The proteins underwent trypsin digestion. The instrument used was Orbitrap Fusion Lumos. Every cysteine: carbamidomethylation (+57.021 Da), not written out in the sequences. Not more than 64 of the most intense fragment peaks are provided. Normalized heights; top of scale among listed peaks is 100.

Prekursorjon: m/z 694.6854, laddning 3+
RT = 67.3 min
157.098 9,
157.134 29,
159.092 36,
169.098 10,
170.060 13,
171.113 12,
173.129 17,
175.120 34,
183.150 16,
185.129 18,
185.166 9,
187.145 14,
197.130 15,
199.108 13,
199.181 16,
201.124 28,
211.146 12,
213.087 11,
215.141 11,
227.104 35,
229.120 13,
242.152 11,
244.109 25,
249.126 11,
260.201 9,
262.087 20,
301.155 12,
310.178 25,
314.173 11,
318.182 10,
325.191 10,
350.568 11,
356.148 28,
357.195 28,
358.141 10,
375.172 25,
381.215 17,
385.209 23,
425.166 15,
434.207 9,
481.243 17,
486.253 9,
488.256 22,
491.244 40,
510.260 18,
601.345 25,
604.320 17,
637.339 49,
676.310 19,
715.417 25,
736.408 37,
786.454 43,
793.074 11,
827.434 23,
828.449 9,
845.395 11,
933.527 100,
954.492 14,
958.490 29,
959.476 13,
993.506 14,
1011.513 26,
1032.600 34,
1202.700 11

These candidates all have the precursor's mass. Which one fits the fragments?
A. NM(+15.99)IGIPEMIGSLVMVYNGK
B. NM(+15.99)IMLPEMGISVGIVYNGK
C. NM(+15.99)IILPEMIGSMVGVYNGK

Answer C: NM(+15.99)IILPEMIGSMVGVYNGK. Compare the matched b and y ions: 4 for A, 5 for B and 10 for C.

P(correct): 99%
Fragment ions: b2 262.087; y3-NH3 301.155; y3 318.182; b3-NH3 358.141; b3 375.172; int GVYN 434.207; y4 481.243; b4 488.256; b5 601.345; y6 637.339; y7 736.408; b7 827.434; y9 954.492; b8 958.490; y10-H2O 993.506; y10 1011.513